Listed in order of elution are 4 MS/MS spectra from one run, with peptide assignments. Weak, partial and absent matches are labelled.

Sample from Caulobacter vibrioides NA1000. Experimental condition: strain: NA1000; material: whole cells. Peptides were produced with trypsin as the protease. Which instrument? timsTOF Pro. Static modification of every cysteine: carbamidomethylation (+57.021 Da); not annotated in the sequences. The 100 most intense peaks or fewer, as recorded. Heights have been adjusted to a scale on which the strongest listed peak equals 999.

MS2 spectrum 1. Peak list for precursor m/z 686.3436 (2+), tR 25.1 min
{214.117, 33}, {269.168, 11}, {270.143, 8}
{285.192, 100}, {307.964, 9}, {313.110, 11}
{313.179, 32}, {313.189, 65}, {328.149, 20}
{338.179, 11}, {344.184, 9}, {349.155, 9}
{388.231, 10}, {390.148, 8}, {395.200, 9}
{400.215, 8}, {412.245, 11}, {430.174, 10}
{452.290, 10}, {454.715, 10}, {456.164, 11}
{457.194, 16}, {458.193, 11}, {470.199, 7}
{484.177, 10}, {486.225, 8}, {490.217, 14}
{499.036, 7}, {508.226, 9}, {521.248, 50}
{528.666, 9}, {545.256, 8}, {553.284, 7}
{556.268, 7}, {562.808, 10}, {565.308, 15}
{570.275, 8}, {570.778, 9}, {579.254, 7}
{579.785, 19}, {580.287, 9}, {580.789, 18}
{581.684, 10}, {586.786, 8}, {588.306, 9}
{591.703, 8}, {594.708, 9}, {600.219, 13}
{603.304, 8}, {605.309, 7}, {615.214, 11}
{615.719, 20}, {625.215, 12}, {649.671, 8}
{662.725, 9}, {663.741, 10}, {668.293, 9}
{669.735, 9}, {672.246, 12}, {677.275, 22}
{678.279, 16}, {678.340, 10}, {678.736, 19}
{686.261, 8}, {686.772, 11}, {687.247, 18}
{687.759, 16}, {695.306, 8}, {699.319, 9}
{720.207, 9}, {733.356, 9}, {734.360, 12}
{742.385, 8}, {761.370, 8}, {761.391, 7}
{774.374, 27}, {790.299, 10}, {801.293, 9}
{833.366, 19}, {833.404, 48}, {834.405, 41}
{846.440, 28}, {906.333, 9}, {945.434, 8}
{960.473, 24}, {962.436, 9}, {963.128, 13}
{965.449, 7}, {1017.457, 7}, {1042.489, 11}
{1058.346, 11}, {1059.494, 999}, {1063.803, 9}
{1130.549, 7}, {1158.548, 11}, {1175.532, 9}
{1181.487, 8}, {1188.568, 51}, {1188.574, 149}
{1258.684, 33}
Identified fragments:
| m/z | ion |
|---|---|
| 490.217 | y4 |
| 603.304 | y5 |
| 833.404 | y7 |
| 962.436 | y8 |
| 1059.494 | y9 |
| 1158.548 | y10 |
| 579.785 | y10²⁺ |
| 214.117 | b3 |
| 313.189 | b4 |
| 1042.489 | y9-NH3 |
| 521.248 | y9-H2O²⁺ |
| 570.778 | y10-H2O²⁺ |
| 285.192 | a4 |
| 328.149 | int(PET) |
| 344.184 | int(TEI) |
| 457.194 | int(PETE) |
| 570.275 | int(PETEI) |
| 699.319 | int(PETEIE) |
| 580.287 | y10²⁺ iso1 |
| 834.405 | y7 iso1 |
Proposed peptide: AAAVPETEIEGER
Match probability: 0.40

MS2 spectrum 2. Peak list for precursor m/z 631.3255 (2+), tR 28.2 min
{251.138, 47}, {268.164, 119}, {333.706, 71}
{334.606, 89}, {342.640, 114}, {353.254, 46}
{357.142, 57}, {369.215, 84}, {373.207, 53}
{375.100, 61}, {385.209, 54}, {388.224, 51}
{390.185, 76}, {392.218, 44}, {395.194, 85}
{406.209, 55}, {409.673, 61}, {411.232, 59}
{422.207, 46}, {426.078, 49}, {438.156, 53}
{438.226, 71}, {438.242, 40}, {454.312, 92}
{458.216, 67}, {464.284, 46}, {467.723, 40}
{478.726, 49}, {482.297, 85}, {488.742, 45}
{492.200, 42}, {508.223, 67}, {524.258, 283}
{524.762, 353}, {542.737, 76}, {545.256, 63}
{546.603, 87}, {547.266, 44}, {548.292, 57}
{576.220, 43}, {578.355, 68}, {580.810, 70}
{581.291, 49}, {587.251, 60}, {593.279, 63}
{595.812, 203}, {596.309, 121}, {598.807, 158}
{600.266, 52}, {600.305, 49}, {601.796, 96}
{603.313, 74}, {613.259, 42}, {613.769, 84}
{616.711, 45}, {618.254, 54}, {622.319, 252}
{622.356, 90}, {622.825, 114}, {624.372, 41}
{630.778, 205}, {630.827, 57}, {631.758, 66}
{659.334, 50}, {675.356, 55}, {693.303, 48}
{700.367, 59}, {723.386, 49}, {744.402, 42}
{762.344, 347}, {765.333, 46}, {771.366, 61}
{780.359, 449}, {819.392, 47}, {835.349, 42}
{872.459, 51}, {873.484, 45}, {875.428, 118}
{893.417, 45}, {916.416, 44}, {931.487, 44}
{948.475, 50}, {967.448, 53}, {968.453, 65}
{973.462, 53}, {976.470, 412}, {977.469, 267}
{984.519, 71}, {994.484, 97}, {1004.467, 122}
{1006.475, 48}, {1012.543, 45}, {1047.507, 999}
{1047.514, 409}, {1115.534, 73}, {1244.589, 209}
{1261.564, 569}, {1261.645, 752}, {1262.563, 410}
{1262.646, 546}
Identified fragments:
| m/z | ion |
|---|---|
| 406.209 | y3 |
| 780.359 | y7 |
| 976.470 | y9 |
| 488.742 | y9²⁺ |
| 1047.514 | y10 |
| 524.258 | y10²⁺ |
| 580.810 | y11²⁺ |
| 369.215 | b4 |
| 482.297 | b5 |
| 984.519 | b10 |
| 1115.534 | b11 |
| 762.344 | y7-H2O |
| 875.428 | y8-H2O |
| 438.226 | y8-H2O²⁺ |
| 268.164 | b3-H2O |
| 464.284 | b5-H2O |
| 622.356 | b7-H2O |
| 622.319 | precursor-H2O²⁺ |
| 1261.645 | precursor |
| 373.207 | int(ISAT) |
| 524.762 | y10²⁺ iso1 |
| 622.825 | precursor-H2O²⁺ iso1 |
| 977.469 | y9 iso1 |
| 1262.646 | precursor iso1 |
Proposed peptide: TLAT[Dehydrated]ISATDQMK
Match probability: 0.75

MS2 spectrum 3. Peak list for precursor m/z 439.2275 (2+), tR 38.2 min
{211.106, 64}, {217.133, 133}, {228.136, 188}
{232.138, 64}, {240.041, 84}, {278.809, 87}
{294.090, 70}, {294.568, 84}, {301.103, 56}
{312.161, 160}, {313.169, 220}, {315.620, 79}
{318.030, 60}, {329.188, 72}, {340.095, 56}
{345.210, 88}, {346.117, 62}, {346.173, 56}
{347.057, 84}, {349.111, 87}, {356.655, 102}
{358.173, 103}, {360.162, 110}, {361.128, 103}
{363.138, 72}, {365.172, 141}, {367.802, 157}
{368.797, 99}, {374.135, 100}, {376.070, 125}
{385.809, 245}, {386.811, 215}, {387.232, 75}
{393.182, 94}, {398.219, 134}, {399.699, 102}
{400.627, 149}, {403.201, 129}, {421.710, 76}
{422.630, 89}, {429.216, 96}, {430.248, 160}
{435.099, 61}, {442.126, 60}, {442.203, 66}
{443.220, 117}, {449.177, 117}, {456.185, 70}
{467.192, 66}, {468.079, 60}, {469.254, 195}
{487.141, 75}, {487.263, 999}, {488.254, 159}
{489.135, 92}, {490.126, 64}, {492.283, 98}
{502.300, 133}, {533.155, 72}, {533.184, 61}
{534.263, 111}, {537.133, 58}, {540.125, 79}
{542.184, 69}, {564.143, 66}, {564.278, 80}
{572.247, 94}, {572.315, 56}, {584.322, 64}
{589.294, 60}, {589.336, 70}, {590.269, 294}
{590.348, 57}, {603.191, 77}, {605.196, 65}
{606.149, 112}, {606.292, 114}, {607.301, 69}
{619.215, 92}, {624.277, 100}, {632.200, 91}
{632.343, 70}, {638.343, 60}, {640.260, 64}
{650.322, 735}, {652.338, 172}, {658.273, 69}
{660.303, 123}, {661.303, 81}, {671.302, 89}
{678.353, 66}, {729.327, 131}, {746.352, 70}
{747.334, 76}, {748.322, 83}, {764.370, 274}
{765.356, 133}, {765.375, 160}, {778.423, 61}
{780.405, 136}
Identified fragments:
| m/z | ion |
|---|---|
| 232.138 | y2 |
| 329.188 | y3 |
| 430.248 | y4 |
| 487.263 | y5 |
| 650.322 | y6 |
| 764.370 | y7 |
| 228.136 | b2 |
| 312.161 | y3-NH3 |
| 469.254 | y5-H2O |
| 746.352 | y7-H2O |
| 747.334 | y7-NH3 |
| 211.106 | b2-NH3 |
| 765.375 | y7 iso1 |
Proposed peptide: LNYGTPGR
Match probability: 0.99
PTMs: none | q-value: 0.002 | Cleavage: one end was not made by the enzyme

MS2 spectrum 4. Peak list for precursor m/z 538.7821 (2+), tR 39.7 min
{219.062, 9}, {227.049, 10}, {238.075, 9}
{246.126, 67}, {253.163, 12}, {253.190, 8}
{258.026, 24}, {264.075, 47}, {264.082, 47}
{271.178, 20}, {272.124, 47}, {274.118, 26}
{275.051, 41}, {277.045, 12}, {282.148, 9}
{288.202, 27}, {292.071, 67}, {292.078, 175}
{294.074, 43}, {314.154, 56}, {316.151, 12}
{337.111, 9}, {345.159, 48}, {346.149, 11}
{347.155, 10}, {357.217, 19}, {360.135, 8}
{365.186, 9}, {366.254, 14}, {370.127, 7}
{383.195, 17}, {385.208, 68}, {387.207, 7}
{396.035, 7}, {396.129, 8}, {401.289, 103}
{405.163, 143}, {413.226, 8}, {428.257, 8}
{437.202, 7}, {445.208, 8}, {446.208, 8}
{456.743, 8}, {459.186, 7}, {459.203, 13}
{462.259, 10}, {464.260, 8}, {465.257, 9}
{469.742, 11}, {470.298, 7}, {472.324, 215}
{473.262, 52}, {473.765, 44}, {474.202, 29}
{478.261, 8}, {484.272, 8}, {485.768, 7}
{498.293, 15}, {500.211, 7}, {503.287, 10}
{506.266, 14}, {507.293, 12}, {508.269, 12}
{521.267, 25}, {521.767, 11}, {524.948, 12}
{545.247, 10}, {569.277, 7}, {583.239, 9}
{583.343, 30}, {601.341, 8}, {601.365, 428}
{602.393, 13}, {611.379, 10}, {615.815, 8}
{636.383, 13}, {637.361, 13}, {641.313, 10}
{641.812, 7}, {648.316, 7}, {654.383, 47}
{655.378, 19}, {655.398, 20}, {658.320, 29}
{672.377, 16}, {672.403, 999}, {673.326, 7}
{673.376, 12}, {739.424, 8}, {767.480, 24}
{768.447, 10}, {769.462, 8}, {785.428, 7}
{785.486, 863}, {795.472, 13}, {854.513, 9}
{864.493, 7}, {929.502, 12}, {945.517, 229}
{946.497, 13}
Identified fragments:
| m/z | ion |
|---|---|
| 288.202 | y2 |
| 401.289 | y3 |
| 472.324 | y4 |
| 601.365 | y5 |
| 672.403 | y6 |
| 785.486 | y7 |
| 945.517 | y8 |
| 473.262 | y8²⁺ |
| 292.078 | b2 |
| 405.163 | b3 |
| 271.178 | y2-NH3 |
| 767.480 | y7-H2O |
| 464.260 | y8-H2O²⁺ |
| 264.082 | a2 |
| 272.124 | int(AEA) |
| 345.159 | int(CLA) |
| 385.208 | int(LAEA) |
| 474.202 | int(CLAE) |
| 473.765 | y8²⁺ iso1 |
Proposed peptide: MCLAEALLR
Match probability: 0.99
PTMs: only the fixed ones | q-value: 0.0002 | Cleavage: one end was not made by the enzyme